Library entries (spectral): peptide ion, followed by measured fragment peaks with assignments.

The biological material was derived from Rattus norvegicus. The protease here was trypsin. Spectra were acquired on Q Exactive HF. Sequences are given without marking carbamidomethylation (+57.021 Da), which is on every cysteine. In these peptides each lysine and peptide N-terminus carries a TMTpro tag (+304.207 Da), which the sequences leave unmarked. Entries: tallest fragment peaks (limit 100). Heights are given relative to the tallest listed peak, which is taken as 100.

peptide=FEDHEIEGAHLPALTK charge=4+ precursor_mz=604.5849
110.071;70.0(H immonium) 120.081;13.0(F immonium) 136.076;9.3 141.102;6.6 156.077;3.1
159.092;4.5 169.097;8.3 175.119;11.9 183.149;6.3 186.087;3.2
197.129;4.1 201.123;6.9 215.139;3.2 227.103;4.1 230.170;13.7
232.177;2.7 233.180;4.7 282.181;3.6(internal LPA) 305.215;13.6(whole tag) 323.225;28.1
348.257;3.3 384.188;3.7 388.289;6.2 401.215;3.6 406.262;13.3
418.298;5.9 440.283;13.2 451.320;48.1(y1) 505.330;13.2 535.323;6.0
548.374;3.9 552.368;15.2(y2) 564.404;13.1 581.322;3.8(b2) 618.842;4.8
619.376;8.0 624.332;4.8 645.425;5.7 661.457;15.9 662.460;20.7
665.451;8.8(y3) 696.352;9.3(b3) 704.370;2.8 734.401;51.5 735.364;2.9
736.489;7.6(y4) 781.368;3.1 792.948;3.0 805.417;2.9(a4) 813.451;3.3
833.410;8.0(b4) 833.542;16.0(y5) 837.406;9.6 847.485;5.3 881.574;4.7
948.439;4.8 962.454;21.8(b5) 966.448;9.6 1000.652;4.5 1028.646;27.1
1052.656;4.5 1075.538;9.9(b6) 1137.709;7.8 1142.633;2.8 1165.704;9.5
1166.710;12.5 1172.695;3.1 1204.581;7.2(b7) 1225.744;5.6 1235.733;17.6
1236.677;3.5 1252.738;32.9 1261.602;25.7(b8) 1278.772;3.4 1300.755;11.1
1303.642;3.6 1306.764;21.8 1324.778;27.2 1332.640;22.6(b9) 1349.765;9.2
1370.750;3.1 1412.838;3.8 1423.849;11.4 1441.704;12.1(a10) 1469.699;12.3(b10)
1477.827;8.1 1491.773;5.3 1492.769;6.0 1492.869;28.1 1499.795;12.4
1501.798;8.9 1503.814;8.2 1510.875;9.6 1529.797;3.0 1587.813;5.3
1652.906;39.9 1656.919;100.0 1684.916;8.0 1687.905;5.1 1813.043;77.0
Reliability: almost certain

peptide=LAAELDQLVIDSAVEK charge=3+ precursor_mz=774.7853
120.081;2.0 136.076;1.1 185.165;4.3(internal LV-CO) 197.129;1.2 201.087;1.1(internal AE)
201.123;1.2(internal LD-CO) 203.067;1.1(internal DS) 213.160;3.4(internal LV) 214.155;1.4(internal QL-CO) 226.082;1.3
229.118;13.7(internal LD) 230.170;3.7 233.180;1.4 242.150;1.7(internal QL) 244.093;14.8(internal DQ)
246.145;2.0 256.093;2.5 280.690;2.2 298.139;3.3(internal IDS-H2O) 305.214;4.2(whole tag)
312.156;2.7 316.150;2.3(internal IDS) 328.187;1.7(internal VID) 339.166;1.8 340.150;3.6(internal ELD-H2O)
357.177;13.3(internal LDQ) 358.161;4.5(internal ELD) 369.176;1.7 373.172;1.2(internal DSAV) 378.750;1.3
388.288;2.5 397.209;1.0 401.252;1.6 418.298;6.5(b1) 429.198;2.1(internal AELD)
450.316;2.7 451.320;33.7(y1) 458.767;1.3 486.219;1.9(internal ELDQ) 489.335;12.0(b2)
500.234;1.1 556.836;1.1 559.368;1.1 560.373;23.5(b3) 562.352;6.6(y2-H2O)
579.364;2.2 579.838;31.3 580.364;46.9(y2) 661.421;2.2(y3-H2O) 678.428;1.6
679.431;43.3(y3) 688.412;5.4 689.415;100.0(b4) 750.468;13.7(y4) 784.490;2.3(b5-H2O)
801.495;1.9 802.499;65.0(b5) 819.484;1.7(y5-H2O) 837.500;15.4(y5) 899.516;3.8(b6-H2O)
916.524;1.8 917.526;64.4(b6) 934.517;2.2(y6-H2O) 934.553;8.4 951.527;1.4
952.527;23.0(y6) 1017.589;4.3(a7) 1027.573;3.4(b7-H2O) 1045.585;79.5(b7) 1065.611;17.7(y7)
1095.636;1.1 1130.672;3.2(a8) 1140.657;3.0(b8-H2O) 1141.645;1.9(b8-NH3) 1158.668;20.4(b8)
1164.680;4.7(y8) 1257.737;17.5(b9)
Reliability: almost certain